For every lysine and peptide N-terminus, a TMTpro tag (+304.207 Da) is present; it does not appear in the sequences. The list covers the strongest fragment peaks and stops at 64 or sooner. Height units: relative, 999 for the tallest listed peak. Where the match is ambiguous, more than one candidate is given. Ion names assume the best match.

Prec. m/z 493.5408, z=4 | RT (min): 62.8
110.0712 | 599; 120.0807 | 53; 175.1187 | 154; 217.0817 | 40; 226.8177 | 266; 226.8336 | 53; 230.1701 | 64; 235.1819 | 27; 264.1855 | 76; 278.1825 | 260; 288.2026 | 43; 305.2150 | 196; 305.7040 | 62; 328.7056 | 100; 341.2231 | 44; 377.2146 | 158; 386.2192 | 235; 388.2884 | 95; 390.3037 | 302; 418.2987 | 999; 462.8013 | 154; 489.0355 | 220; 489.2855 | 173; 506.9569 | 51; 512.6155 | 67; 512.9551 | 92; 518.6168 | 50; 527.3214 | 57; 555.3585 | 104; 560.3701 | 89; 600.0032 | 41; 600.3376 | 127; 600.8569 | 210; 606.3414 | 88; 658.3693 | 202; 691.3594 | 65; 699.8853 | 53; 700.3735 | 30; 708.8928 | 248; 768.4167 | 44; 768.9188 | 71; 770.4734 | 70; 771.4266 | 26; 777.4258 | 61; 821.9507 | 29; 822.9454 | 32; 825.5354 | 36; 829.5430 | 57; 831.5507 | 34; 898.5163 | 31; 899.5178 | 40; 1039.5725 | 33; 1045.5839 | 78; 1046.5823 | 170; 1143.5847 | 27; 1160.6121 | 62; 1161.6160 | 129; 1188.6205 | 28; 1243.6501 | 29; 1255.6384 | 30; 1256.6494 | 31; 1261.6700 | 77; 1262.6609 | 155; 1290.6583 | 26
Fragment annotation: 418.2987 b1+; 110.0712 Imm-H; 390.3037 a1+; 278.1825 b2++; 708.8928 y9++; 386.2192 b4++; 489.0355 p-H2O++++; 600.8569 y7++; 658.3693 y8++; 305.2150 cleaved tag; 489.2855 p-NH3++++; 377.2146 b4-H2O++; 462.8013 y5++; 175.1187 y1+; 555.3585 b2+; 328.7056 b3++; 512.9551 b8+++; 768.9188 y10-H2O++ iso1; 777.4258 y10++; 527.3214 y6++; 699.8853 y9-H2O++; 120.0807 Imm-F; 518.6168 y10+++; 768.4167 y10-H2O++; 288.2026 y2+; 217.0817 TD internal; 700.3735 y9-NH3++; 771.4266 b4+
Match: IHTDFEKGFIR (confidence 90%)
Modified residues: only the fixed ones; Formula: C79[13C]14H145N19[15N]4O23; Precursor error: +5.4 ppm; Cleavages seen: 9 of 10; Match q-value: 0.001; Protein's organism: Bdellovibrio bacteriovorus; Observed mass: 1970.134 Da

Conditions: Enzymatic digestion was performed using trypsin. Instrument for these spectra: Orbitrap Fusion Lumos.